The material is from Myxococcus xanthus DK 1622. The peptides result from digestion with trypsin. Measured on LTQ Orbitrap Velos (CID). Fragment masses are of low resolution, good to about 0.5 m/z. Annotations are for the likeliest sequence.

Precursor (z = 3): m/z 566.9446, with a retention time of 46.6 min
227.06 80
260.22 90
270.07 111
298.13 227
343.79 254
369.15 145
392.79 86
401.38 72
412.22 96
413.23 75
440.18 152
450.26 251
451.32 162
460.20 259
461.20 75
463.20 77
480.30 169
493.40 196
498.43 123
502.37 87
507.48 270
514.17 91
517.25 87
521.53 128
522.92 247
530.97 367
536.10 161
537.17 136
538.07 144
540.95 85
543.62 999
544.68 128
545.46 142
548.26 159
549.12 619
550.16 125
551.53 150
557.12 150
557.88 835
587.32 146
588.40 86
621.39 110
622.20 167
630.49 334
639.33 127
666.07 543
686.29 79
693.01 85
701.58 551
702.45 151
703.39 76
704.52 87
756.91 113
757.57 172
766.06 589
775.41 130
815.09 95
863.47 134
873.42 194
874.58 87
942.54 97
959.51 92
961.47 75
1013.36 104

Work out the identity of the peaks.
y3 = 450.26; y4 = 587.32; y5 = 686.29; y5++ = 343.79; y6++ = 401.38; y8 = 959.51; y8++ = 480.30; y9++ = 530.97; y11++ = 630.49; y12++ = 666.07; y13++ = 701.58; y14++ = 766.06; y15+++ = 543.62; b3 = 298.13; b4 = 369.15; b5 = 440.18; b7 = 639.33; b11 = 1013.36; b11++ = 507.48; b11-H2O++ = 498.43; a3 = 270.07; b7-H2O or y11-H2O++ = 621.39

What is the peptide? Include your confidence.
  APEAAQATGTDVHFQR: firm

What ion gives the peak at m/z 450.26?
Ion y3 is the peak at m/z 450.26: the last 3 residues (FQR), charge 1+.

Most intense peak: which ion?
m/z 543.62: y15+++, the last 15 residues (PEAAQATGTDVHFQR), charge 3+.

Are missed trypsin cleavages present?
Count: 0.